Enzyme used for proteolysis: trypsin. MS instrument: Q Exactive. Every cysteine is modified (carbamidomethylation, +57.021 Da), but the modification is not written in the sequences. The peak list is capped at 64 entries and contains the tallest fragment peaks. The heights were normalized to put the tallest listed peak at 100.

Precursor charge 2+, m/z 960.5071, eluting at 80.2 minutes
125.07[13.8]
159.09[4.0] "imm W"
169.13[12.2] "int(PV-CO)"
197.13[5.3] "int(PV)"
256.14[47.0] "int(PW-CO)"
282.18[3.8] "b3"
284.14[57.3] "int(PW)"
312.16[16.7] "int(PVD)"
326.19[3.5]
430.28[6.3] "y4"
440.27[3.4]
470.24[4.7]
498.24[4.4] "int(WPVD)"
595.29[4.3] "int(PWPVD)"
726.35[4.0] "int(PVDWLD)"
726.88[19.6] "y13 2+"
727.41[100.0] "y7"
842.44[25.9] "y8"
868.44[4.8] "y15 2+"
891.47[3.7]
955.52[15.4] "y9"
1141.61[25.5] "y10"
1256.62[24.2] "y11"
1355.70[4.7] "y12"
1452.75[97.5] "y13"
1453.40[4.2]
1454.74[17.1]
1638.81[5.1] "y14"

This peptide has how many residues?
The peptide has 17 residues.

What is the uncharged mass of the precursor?
Computed: 1919.000 Da. Method: (m/z − 1.00728) × 2.

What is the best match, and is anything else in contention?
LAPWPVDWLDPAEAIAR [near certain, 99%]